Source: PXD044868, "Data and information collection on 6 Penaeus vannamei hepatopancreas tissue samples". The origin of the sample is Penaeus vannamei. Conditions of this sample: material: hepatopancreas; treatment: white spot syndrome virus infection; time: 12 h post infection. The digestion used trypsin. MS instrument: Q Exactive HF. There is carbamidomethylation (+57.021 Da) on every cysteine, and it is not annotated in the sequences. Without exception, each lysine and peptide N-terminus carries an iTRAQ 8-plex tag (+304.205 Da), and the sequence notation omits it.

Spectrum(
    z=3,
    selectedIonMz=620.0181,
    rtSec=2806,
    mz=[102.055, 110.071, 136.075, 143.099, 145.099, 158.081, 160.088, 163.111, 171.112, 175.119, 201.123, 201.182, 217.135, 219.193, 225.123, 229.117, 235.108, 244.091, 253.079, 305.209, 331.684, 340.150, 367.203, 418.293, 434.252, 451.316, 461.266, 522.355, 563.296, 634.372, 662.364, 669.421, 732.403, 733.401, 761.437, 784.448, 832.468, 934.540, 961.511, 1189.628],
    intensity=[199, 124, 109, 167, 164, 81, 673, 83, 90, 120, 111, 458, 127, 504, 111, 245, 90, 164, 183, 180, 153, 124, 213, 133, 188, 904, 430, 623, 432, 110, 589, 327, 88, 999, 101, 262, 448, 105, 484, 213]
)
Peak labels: imm. E at 102.055, int VA at 171.112, int EV-28 at 201.123, int EV at 229.117, intact tag at 305.209, b1 at 434.252, y1 at 451.316, y2 at 522.355, b2 at 563.296, a3 at 634.372, b3 at 662.364, y3 at 669.421, b4 at 733.401, y4 at 784.448, b5 at 832.468, b6 at 961.511, b8 at 1189.628
Peptide: EEVAVELDFAK
Confidence in the match: almost certain, 99%
Not ruled out: -
Modifications: only the fixed ones | Theoretical neutral mass: 1857.0345 Da | Precursor error: -1.1 ppm | Explained intensity: 59% | Backbone bonds with an ion: 10 of 10 | Protein match: Eukaryotic translation initiation factor 3 subunit F (C7M84_002488, A0A423TQV7) | Organism: Penaeus vannamei | Neutral mass: 1857.032 Da